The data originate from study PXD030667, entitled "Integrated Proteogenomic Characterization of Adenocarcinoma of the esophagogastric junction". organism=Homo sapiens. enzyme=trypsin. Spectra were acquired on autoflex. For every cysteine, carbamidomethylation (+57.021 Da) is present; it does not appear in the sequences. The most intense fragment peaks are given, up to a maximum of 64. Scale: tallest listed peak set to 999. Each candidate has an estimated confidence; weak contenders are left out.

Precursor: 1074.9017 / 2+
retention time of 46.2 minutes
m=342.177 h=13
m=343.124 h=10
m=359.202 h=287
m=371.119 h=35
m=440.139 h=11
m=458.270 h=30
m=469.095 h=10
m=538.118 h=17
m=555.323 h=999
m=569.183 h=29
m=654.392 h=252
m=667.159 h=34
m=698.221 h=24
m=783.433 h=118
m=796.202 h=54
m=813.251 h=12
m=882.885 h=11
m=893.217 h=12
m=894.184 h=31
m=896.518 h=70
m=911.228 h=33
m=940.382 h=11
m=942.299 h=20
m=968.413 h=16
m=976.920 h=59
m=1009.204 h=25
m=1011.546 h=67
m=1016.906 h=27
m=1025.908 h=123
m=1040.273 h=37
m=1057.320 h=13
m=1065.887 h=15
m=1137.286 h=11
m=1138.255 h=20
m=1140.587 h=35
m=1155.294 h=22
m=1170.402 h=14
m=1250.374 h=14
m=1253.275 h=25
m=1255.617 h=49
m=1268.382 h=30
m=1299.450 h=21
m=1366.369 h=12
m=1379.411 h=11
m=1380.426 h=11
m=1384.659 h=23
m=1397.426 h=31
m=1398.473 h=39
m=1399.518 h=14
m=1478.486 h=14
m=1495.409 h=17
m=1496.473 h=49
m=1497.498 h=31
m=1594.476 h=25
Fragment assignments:
y3-NH3	342.177
y3	359.202
b4-H3PO4	371.119
y4	458.270
b4	469.095
b5-H3PO4	538.118
y5	555.323
y6	654.392
b6-H3PO4	667.159
y7	783.433
b7-H3PO4	796.202
b7	894.184
y8	896.518
b8-H3PO4	911.228
b8	1009.204
y9	1011.546
parent-H3PO4++	1025.908
b9-H3PO4	1040.273
parent-H2O++	1065.887
b9	1138.255
y10	1140.587
b10-H3PO4	1155.294
b10	1253.275
y11	1255.617
b11-H3PO4	1268.382
b11	1366.369
y12	1384.659
b12-H3PO4	1397.426
b12	1495.409
b13	1594.476
Peptide: GDS(ph)ES(ph)EEDEDLEVPVPSR
Reliability: 99%
Other contenders: n/a
PTMs: phosphorylation on S3 and phosphorylation on S5
Precursor mass error: +3.1 ppm
Matched intensity: 84%
Backbone bonds with an ion: 11 of 17
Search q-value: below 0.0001
Protein's organism: Homo sapiens
Order taken from the database: G1-E4, S5-E6, P16-R18